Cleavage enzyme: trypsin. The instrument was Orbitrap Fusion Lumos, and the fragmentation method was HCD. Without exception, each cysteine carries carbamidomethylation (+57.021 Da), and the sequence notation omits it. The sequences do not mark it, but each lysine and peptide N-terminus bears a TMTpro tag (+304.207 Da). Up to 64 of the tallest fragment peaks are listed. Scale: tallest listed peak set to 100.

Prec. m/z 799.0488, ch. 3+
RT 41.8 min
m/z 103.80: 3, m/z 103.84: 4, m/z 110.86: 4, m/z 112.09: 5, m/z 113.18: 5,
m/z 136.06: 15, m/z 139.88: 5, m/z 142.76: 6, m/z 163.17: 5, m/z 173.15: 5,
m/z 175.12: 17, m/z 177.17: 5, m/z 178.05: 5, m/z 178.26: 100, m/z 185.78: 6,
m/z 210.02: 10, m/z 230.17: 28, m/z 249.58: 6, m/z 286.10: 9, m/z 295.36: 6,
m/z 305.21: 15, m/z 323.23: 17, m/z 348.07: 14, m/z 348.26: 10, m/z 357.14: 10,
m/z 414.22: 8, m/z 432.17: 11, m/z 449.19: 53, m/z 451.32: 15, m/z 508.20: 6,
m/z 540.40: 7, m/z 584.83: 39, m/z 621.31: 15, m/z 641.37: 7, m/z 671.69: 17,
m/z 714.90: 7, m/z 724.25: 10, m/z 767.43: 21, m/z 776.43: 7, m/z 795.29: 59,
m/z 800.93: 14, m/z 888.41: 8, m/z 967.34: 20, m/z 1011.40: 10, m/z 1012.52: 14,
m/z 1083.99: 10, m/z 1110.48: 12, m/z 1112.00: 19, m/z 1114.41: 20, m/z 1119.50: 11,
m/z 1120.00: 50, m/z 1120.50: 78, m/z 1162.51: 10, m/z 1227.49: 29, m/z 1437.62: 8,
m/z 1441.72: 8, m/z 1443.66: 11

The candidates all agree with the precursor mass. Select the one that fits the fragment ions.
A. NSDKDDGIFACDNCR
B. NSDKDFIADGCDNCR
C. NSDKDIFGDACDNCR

Answer: C (NSDKDIFGDACDNCR). Ion matches (b and y): 8 for A, 8 for B and 12 for C.

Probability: 0.99
Fragment ions:
795.29,y6
449.19,y3
584.83,b5(2+)
1227.49,y10
967.34,y8
1114.41,y9
175.12,y1
621.31,b3
305.21,cleaved tag
800.93,b9(2+)
432.17,y3-NH3
724.25,y5
641.37,b6(2+)
714.90,b7(2+)
112.09,Imm-R-NH3